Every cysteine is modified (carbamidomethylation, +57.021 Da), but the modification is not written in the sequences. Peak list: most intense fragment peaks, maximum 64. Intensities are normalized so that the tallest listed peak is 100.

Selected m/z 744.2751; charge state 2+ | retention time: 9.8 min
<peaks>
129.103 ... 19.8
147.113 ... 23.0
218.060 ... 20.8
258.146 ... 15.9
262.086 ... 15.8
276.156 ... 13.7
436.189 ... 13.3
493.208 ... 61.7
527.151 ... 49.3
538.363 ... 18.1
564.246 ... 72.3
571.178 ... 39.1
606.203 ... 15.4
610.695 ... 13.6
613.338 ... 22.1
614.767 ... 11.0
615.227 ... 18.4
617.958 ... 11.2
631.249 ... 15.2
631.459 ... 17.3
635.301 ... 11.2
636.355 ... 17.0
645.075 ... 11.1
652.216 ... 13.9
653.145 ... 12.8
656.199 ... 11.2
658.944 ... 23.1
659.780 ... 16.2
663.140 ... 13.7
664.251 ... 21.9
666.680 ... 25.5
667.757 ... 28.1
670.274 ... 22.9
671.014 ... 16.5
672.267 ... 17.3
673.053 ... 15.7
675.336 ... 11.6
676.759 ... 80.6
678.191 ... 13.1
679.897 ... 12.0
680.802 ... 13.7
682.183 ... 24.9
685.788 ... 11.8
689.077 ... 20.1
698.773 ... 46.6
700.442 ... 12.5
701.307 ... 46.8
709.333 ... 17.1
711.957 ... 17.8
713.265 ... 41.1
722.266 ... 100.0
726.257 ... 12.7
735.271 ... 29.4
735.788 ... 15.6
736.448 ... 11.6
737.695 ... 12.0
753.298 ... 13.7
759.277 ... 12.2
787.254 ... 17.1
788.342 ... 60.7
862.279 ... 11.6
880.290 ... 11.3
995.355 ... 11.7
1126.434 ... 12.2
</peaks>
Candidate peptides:
1. TCVADESHAGCEK, carrying an aluminium ion in place of three protons (+23.958 Da) at an undetermined site | high, 90%
Protein: Albumin (ALB, P02769)
Matched peaks: y1-H2O 129.103; y1 147.113; y2-H2O 258.146; b2 262.086; y2 276.156; y3 436.189; y4 493.208; y5 564.246; b5 571.178; y6 701.307; prec-H2O++ 735.271; b7 787.254; y7 788.342; b9 995.355

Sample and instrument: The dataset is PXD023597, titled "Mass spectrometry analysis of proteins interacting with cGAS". The sample originates from Homo sapiens. Sample conditions: strain: HEK293A; material: cell lysate immunoprecipitate; extract: S-protein agarose pull-down, SDS-PAGE gel slices, trypsin digest. Enzyme: trypsin. MS instrument: LTQ Orbitrap Elite | fragmentation: HCD.